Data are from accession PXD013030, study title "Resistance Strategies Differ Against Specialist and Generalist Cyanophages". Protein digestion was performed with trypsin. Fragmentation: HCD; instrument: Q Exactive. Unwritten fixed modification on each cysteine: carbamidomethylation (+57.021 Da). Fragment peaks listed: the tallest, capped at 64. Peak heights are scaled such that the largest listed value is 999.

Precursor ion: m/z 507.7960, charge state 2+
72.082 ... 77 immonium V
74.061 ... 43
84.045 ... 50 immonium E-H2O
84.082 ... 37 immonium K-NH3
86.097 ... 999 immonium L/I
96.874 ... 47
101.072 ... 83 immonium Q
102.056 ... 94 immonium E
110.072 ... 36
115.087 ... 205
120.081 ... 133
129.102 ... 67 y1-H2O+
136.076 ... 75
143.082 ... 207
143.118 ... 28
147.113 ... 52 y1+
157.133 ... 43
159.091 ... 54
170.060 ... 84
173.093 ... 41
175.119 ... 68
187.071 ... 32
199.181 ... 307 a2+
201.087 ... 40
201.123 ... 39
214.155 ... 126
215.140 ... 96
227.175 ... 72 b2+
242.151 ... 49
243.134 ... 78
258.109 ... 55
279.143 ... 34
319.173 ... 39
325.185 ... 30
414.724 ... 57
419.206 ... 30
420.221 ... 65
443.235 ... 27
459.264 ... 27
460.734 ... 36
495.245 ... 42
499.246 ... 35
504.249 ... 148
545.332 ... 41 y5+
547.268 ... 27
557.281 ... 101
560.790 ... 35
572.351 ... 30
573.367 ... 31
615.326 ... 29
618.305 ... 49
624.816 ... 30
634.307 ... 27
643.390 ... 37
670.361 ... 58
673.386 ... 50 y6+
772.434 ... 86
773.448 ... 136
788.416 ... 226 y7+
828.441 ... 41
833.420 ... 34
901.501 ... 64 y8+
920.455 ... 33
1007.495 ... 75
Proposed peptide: LLDQGVELK (prob. 99%)
Error: +1.7 ppm | Share of listed intensity explained: 42% | Bonds covered: 5 of 8 | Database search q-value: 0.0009 | Precursor neutral mass: 1013.577 Da | Order taken from the database: G5-L8